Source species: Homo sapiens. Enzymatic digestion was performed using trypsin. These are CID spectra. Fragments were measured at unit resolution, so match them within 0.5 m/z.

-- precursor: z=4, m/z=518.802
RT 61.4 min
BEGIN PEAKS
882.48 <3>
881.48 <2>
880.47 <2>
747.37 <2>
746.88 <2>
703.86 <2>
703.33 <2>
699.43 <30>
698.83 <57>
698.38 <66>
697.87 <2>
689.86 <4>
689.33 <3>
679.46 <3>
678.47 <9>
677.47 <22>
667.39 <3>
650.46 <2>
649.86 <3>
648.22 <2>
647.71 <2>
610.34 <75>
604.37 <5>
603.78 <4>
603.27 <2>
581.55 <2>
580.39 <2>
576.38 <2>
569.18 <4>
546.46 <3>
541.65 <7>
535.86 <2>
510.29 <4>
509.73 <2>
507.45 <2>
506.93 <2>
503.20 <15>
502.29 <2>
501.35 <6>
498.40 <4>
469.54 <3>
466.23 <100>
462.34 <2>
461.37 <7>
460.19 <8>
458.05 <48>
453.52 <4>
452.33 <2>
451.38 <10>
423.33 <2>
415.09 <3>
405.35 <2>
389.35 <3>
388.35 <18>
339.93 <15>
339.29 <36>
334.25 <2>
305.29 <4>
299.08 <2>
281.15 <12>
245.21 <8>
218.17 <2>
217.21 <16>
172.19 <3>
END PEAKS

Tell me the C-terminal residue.
Lysine (K).

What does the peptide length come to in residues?
It has 12 residues.

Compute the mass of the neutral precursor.
The expression (m/z − 1.00728) × 4 evaluates to 2071.179 Da.

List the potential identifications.
MIK[+304.2071]PFFHSLSEK[+304.2071] (prob. 99%)

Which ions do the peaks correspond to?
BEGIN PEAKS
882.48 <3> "?"
881.48 <2> "?"
880.47 <2> "?"
747.37 <2> "?"
746.88 <2> "?"
703.86 <2> "?"
703.33 <2> "?"
699.43 <30> "?"
698.83 <57> "?"
698.38 <66> "y9^2"
697.87 <2> "?"
689.86 <4> "?"
689.33 <3> "?"
679.46 <3> "?"
678.47 <9> "b3 iso1"
677.47 <22> "b3"
667.39 <3> "y3"
650.46 <2> "?"
649.86 <3> "y8^2"
648.22 <2> "?"
647.71 <2> "?"
610.34 <75> "y10^3"
604.37 <5> "?"
603.78 <4> "?"
603.27 <2> "?"
581.55 <2> "?"
580.39 <2> "?"
576.38 <2> "y7^2"
569.18 <4> "?"
546.46 <3> "?"
541.65 <7> "?"
535.86 <2> "?"
510.29 <4> "?"
509.73 <2> "?"
507.45 <2> "?"
506.93 <2> "?"
503.20 <15> "y6^2"
502.29 <2> "?"
501.35 <6> "?"
498.40 <4> "?"
469.54 <3> "?"
466.23 <100> "y9^3"
462.34 <2> "?"
461.37 <7> "?"
460.19 <8> "?"
458.05 <48> "?"
453.52 <4> "?"
452.33 <2> "y1 iso1"
451.38 <10> "y1"
423.33 <2> "?"
415.09 <3> "?"
405.35 <2> "?"
389.35 <3> "?"
388.35 <18> "?"
339.93 <15> "?"
339.29 <36> "b3^2"
334.25 <2> "?"
305.29 <4> "?"
299.08 <2> "?"
281.15 <12> "?"
245.21 <8> "b2"
218.17 <2> "?"
217.21 <16> "a2"
172.19 <3> "?"
END PEAKS

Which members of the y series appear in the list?
y1, y3, y6, y7, y8, y9 and y10.

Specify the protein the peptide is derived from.
Thioredoxin (TXN, P10599), residues 37 to 48.